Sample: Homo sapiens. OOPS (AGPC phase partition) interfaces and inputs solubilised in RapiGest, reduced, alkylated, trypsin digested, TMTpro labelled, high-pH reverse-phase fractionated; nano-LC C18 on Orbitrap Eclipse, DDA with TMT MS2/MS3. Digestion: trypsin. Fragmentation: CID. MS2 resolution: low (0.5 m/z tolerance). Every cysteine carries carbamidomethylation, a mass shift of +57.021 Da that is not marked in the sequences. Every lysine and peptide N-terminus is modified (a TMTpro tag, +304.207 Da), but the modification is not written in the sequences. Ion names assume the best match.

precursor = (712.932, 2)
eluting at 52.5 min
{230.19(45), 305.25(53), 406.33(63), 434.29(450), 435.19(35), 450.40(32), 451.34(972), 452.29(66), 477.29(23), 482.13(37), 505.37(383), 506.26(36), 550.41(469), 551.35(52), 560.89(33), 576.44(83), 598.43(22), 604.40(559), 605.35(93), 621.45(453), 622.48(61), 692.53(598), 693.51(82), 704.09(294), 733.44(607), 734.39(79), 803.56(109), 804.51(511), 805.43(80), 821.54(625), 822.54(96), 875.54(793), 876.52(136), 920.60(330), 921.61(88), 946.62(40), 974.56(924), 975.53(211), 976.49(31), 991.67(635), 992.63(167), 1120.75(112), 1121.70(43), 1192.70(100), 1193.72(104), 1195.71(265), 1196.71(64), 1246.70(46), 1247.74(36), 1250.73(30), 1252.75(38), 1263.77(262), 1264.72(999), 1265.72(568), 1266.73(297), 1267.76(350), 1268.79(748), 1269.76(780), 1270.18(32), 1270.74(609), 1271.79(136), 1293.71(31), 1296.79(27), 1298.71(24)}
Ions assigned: y1 (451.34); y2 (550.41); y3 (621.45); y4 (692.53); y5 (821.54); y6 (920.60); y7 (991.67); b1 (434.29); b2 (505.37); b3 (604.40); b4 (733.44); b5 (804.51); b6 (875.54); b7 (974.56); y5-H2O (803.56); a1 (406.33); a2 (477.29); a3 (576.44); a7 (946.62); p-H2O++ (704.09); b1 isotope (435.19); y1 isotope (452.29); b2 isotope (506.26); y2 isotope (551.35); b3 isotope (605.35); y3 isotope (622.48); y4 isotope (693.51); b4 isotope (734.39); b5 isotope (805.43); y5 isotope (822.54); b6 isotope (876.52); y6 isotope (921.61); b7 isotope (975.53); y7 isotope (992.63)
Suggested sequence: EAVEAAVK
ID confidence: confident
Modified residues: only the fixed ones | Theoretical neutral mass: 1423.8532 Da | Bonds covered: 7 of 7 | Source protein: Nicotinamide N-methyltransferase (NNMT, P40261) | Position in protein: 219-226 | Species: Homo sapiens | Measured neutral mass: 1423.849 Da | Order taken from the database: none